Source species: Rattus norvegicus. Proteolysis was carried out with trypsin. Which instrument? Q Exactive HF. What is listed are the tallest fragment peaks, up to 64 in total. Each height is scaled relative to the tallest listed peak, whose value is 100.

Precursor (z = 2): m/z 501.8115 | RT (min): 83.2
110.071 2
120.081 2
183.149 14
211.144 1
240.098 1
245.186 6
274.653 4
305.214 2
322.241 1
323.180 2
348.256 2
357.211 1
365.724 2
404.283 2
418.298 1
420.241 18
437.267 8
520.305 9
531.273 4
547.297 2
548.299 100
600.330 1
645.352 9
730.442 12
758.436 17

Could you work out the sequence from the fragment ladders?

The precursor sits at m/z 501.8115 with charge 2+, so the neutral mass is 1001.608 Da.

Reading the b ions from the N-terminus, with a proton (1.007) as the start:
b1 420.241: +419.234 = D with the terminal +304.21
b? 548.299: +128.058 = possibly Q, or A + G (order not shown)
b? 645.352: +97.053 = P
b? 758.436: +113.084 = L/I
MH+ - H2O - last b ion: 226.17 = perhaps L/I + L/I

These steps get as far as [TMTpro]-D[128.058 Da]PL[226.17 Da], leaving the gaps open. Leu and Ile weigh the same, so both are written L.

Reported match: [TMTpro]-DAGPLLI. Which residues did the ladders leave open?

AG accounts for the 128.058 gap (calc. 128.059).
LI accounts for the 226.17 gap (calc. 226.168).
The whole peptide comes to 1001.608 Da, against 1001.608 measured.

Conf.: 0.95
Peak annotations: 183.149 = int PL-CO; 211.144 = int PL; 245.186 = y2; 305.214 = intact tag; 420.241 = b1; 520.305 = a3; 548.299 = b3; 645.352 = b4; 730.442 = a5; 758.436 = b5